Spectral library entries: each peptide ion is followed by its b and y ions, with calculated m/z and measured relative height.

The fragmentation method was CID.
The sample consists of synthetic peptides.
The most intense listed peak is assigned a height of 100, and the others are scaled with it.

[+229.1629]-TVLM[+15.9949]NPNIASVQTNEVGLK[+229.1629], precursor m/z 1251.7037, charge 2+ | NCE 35
(376.276, 22) y(1),
(430.286, 33) b(2),
(489.360, 11) y(2),
(543.370, 33) b(3),
(546.381, 67) y(3),
(645.450, 33) y(4),
(690.406, 22) b(4),
(774.492, 11) y(5),
(804.449, 44) b(5),
(888.535, 22) y(6),
(989.583, 33) y(7),
(1015.544, 22) b(7),
(1117.641, 56) y(8),
(1128.628, 44) b(8),
(1199.666, 56) b(9),
(1216.710, 33) y(9),
(1286.698, 22) b(10),
(1303.742, 89) y(10),
(1374.779, 89) y(11),
(1385.766, 33) b(11),
(1487.863, 22) y(12),
(1513.825, 22) b(12),
(1614.872, 22) b(13),
(1698.959, 100) y(14),
(1813.002, 33) y(15),
(1857.958, 11) b(15),
(1957.026, 22) b(16)

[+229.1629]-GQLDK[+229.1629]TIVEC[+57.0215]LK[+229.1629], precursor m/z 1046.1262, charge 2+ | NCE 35
(376.276, 44) y(1),
(415.250, 8) b(2),
(489.360, 10) y(2),
(528.334, 8) b(3),
(546.320, 1) y(7) 2+,
(551.337, 2) b(6) 2+,
(607.879, 2) b(7) 2+,
(643.361, 66) b(4),
(649.390, 31) y(3),
(657.413, 4) b(8) 2+,
(721.935, 7) b(9) 2+,
(724.949, 100) y(8) 2+,
(778.433, 27) y(4),
(782.463, 7) y(9) 2+,
(801.950, 12) b(10) 2+,
(839.005, 9) y(10) 2+,
(858.492, 8) b(11) 2+,
(877.501, 23) y(5),
(903.034, 6) y(11) 2+,
(990.586, 14) y(6),
(1000.619, 24) b(5),
(1091.633, 20) y(7),
(1101.667, 14) b(6),
(1214.751, 21) b(7),
(1313.819, 27) b(8),
(1442.862, 30) b(9),
(1448.891, 65) y(8),
(1563.918, 10) y(9),
(1602.893, 7) b(10),
(1677.002, 5) y(10),
(1715.977, 15) b(11),
(1805.061, 1) y(11)

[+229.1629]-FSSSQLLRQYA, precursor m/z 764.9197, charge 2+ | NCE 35
(253.118, 6) y(2),
(377.239, 28) b(1),
(381.177, 6) y(3),
(464.271, 16) b(2),
(533.288, 4) y(9) 2+,
(537.278, 21) y(4),
(551.303, 13) b(3),
(574.835, 100) b(8) 2+,
(576.804, 3) y(10) 2+,
(638.335, 54) b(4),
(650.362, 16) y(5),
(720.396, 65) b(10) 2+,
(766.393, 8) b(5),
(879.477, 65) b(6),
(891.505, 8) y(7),
(978.537, 18) y(8),
(992.561, 40) b(7),
(1065.569, 22) y(9),
(1148.662, 9) b(8),
(1152.601, 58) y(10),
(1276.721, 1) b(9)

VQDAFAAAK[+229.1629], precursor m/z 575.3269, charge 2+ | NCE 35
(228.134, 7) b(2),
(343.161, 13) b(3),
(368.731, 3) y(5) 2+,
(376.276, 100) y(1),
(404.250, 3) y(6) 2+,
(414.198, 14) b(4),
(447.313, 86) y(2),
(461.763, 8) y(7) 2+,
(518.350, 74) y(3),
(525.793, 13) y(8) 2+,
(561.267, 67) b(5),
(589.387, 67) y(4),
(632.304, 27) b(6),
(703.341, 29) b(7),
(736.456, 34) y(5),
(774.378, 34) b(8),
(807.493, 8) y(6),
(922.520, 24) y(7)